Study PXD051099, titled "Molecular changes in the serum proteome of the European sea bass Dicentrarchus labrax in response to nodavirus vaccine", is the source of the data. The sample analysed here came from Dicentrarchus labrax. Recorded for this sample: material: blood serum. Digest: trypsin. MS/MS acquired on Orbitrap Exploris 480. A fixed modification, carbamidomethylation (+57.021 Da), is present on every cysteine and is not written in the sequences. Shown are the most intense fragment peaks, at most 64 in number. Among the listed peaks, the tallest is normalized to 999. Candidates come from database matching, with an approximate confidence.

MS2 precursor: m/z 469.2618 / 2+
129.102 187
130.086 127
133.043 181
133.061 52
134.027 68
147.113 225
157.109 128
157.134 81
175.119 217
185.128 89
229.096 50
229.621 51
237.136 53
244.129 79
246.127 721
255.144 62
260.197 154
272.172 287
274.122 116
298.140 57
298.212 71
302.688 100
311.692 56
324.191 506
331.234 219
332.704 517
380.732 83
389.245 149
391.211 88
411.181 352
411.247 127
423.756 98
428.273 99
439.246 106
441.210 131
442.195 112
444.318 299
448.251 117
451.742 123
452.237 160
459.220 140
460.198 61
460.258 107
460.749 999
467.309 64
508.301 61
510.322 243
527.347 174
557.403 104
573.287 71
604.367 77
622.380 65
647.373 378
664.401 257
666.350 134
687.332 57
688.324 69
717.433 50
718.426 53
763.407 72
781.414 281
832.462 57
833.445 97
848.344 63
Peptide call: CLHVRPR, probability 0.99
Mods: only the fixed ones; Error: +1.6 ppm; Share of listed intensity explained: 56%; Bonds covered: 6 of 6; Source protein: Alpha-2-macroglobulin (LOC127362165, A0A8P4G730); Residues: 651-657; Measured neutral mass: 936.509 Da; Specificity: one end was not made by the enzyme; Order not fixed by the main ion series: none
Peak assignments:
a(1) 133.04
y(1)-H2O 157.11
y(1) 175.12
int(HV) 237.14
a(2) 246.13
y(2)-NH3 255.14
y(2) 272.17
b(2) 274.12
y(5)-NH3^2+ 324.19
y(5)^2+ 332.70
y(6)-NH3^2+ 380.73
y(6)^2+ 389.25
b(3) 411.18
y(3)-NH3 411.25
y(3) 428.27
precursor-H2O^2+ 460.26
precursor-NH3^2+ 460.75
y(4) 527.35
y(5)-NH3 647.37
y(5) 664.40
b(5) 666.35
b(6) 763.41